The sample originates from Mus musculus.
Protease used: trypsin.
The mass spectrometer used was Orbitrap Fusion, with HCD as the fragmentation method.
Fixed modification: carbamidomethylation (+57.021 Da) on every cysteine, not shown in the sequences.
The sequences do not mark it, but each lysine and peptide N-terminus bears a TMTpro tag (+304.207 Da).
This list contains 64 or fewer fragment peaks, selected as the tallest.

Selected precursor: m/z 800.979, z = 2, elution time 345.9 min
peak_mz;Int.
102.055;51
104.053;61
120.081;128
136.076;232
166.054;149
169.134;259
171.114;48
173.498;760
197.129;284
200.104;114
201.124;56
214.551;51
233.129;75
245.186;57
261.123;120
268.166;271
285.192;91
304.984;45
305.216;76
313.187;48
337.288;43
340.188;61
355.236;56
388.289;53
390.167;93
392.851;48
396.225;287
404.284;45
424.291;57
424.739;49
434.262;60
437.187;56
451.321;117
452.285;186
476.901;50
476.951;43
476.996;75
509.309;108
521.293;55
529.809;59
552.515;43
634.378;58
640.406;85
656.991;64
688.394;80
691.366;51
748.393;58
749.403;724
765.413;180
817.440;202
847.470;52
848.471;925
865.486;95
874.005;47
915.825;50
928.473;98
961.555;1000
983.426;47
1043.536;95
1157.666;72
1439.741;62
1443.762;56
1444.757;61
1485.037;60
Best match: ESLDVIPVAQLL
ID confidence: very strong
Modifications: only the fixed ones
Chemical formula: C67[13C]7H126N14[15N]2O22
Calculated monoisotopic mass: 1599.9408 Da
Share of listed intensity explained: 44%
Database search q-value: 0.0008
From protein: Osteopontin (Spp1, P10923)
Residues: 185-196
Measured neutral mass: 1599.943 Da
Specificity: one end was not made by the enzyme
Order not shown by the fragments: P7-V8, A9-Q10
Labelled peaks: 102.055 (E immonium), 245.186 (y2), 268.166 (PVA internal), 305.216 (cleaved tag), 313.187 (AQL internal), 355.236 (y3-H2O), 396.225 (PVAQ internal), 434.262 (b1), 509.309 (PVAQL internal), 521.293 (b2), 634.378 (b3), 640.406 (y6), 749.403 (b4), 848.471 (b5), 961.555 (b6), 1157.666 (b8)